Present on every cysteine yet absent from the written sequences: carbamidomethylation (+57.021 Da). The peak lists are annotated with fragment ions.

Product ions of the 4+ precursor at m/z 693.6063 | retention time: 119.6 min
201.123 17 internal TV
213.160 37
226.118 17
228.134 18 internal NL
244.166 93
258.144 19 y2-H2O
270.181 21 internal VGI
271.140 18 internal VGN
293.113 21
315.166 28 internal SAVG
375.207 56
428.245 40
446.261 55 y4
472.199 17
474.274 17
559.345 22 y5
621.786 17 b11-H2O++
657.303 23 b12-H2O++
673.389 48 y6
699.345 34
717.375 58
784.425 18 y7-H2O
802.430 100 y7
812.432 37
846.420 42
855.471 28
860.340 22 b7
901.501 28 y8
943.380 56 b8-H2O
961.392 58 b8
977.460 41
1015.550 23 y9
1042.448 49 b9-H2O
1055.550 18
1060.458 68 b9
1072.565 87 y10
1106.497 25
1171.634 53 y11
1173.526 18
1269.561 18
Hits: {"TETHEFDTVISAVGIVGNVENLGLEK": 0.90}
Precursor mass error: -2.3 ppm; Bonds covered: 11 of 25; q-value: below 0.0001; Organism: Paracoccus denitrificans
Likely co-fragmented peptide: IVWDGQIYEMEGWVMPK (3+), giving b2 213.160, y2 244.166, y3 375.207, y4 474.274, b6 699.345, y6 717.375, b7 812.432, y7 846.420, y8 977.460, y9 1106.497, y10 1269.561

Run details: The sample derives from Paracoccus denitrificans PD1222. Proteolysis was carried out with trypsin. Instrument used: Q Exactive.